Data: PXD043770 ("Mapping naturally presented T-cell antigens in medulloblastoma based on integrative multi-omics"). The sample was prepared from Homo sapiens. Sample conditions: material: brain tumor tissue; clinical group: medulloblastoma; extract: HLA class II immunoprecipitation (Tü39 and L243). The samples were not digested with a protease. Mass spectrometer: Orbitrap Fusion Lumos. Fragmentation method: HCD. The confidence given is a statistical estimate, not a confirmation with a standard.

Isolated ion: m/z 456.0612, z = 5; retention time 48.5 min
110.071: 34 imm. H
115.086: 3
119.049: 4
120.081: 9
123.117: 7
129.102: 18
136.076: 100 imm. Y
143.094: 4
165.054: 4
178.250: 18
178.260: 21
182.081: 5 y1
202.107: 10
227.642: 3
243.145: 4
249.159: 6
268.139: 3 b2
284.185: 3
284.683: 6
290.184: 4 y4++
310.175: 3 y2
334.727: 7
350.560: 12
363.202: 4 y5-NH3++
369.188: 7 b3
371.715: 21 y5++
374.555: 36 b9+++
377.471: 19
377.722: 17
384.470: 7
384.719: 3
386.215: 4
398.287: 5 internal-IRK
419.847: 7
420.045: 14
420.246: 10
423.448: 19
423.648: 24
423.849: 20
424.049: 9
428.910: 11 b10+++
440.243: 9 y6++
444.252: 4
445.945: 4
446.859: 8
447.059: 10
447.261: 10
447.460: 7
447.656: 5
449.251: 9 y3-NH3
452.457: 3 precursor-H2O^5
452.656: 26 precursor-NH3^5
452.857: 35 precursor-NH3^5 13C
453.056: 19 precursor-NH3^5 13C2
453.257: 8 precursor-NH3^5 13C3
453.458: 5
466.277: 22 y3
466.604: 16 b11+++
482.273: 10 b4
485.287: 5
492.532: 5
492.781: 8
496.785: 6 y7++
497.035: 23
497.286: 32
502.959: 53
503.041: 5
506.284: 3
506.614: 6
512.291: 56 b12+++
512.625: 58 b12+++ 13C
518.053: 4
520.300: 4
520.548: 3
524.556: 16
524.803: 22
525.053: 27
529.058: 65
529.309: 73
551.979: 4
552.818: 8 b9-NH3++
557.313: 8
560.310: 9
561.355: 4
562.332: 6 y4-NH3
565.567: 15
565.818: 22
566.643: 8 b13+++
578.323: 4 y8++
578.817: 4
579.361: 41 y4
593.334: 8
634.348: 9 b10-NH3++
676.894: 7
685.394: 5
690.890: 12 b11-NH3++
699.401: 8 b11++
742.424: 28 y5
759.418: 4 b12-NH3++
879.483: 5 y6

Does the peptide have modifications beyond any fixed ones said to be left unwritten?
Yes, it bears cyclisation to pyroglutamate on the N-terminus.

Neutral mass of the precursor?
Computed: 2275.270 Da. Method: (m/z − 1.00728) × 5.

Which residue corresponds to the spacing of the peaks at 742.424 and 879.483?
The peaks are 137.059 apart, matching histidine (H) with residue mass 137.059.

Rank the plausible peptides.
[Gln->pyro-Glu]-QRTIVIRRDYLHYIRKY
ID confidence: 99%

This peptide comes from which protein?
Small ribosomal subunit protein uS17 (RPS11, P62280), residues 83 to 99.

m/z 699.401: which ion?
Ion: b11++. m/z: 699.401. Corresponds to the first 11 residues (QRTIVIRRDYL), charge 2+.